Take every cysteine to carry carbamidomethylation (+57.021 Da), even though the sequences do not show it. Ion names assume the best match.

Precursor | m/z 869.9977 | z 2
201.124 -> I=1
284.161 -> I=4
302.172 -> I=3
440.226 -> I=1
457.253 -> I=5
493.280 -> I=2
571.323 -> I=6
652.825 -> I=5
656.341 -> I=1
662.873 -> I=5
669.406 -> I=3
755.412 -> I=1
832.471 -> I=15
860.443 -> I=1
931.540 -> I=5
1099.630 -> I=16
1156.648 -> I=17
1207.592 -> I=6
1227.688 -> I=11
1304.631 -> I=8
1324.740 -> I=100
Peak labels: 201.124: b2; 284.161: b3-H2O; 302.172: b3; 440.226: y4-NH3; 457.253: y4; 493.280: y9-NH3++; 662.873: y13++; 669.406: y6; 832.471: y7; 931.540: y8; 1099.630: y10; 1156.648: y11; 1227.688: y12; 1324.740: y13
Rank 1: SLTLPAGPAVYVLPGQR (near certain, 99%)
PTMs: none
Formula: C80H131N21O22
Precursor error: +1.8 ppm
Intensity explained: 87%
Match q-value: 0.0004
Species: Toxoplasma gondii
Precursor neutral mass: 1737.981 Da
Residues the ladder does not order: S1-L2, P8-A9, V12-L13, P14-R17

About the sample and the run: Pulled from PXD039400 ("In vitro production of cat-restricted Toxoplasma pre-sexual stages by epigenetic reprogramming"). The study covers Homo sapiens and Toxoplasma gondii RH. The sample: strain: RH AP2XII-1 mAID / AP2XI-2 mAID; material: infected human foreskin fibroblast cells; genotype: AP2XII-1 and AP2XI-2 conditional double knockdown (auxin-inducible degron); treatment: indole-3-acetic acid (AP2 depletion); time: 48 h; medium: DMEM with 10% fetal bovine serum. Cleaved with trypsin. Source instrument: Q Exactive HF.